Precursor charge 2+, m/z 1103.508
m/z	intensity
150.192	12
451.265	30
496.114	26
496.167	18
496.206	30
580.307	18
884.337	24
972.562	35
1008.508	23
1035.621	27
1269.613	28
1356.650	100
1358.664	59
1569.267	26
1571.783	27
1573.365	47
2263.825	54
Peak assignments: y3 +YLR 451.27; y4 +E 580.31; y8 1008.51; y10 +NF 1269.61; y11 +S 1356.65
Peptide candidates:
#1 NYETENVSNFNNSIEYLR, 0.90
Calculated mass: 2204.9974 Da | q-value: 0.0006 | Organism: Spironucleus salmonicida | Observed mass: 2205.001 Da | Order not fixed by the main ion series: N1-V7, N9-F10, N11-I14, Y16-R18

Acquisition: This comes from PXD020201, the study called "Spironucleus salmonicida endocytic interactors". Source species: Spironucleus salmonicida. The sample: extract: native anti-HA co-immunoprecipitation eluate. Digested with trypsin. These spectra were measured on Orbitrap Fusion Lumos.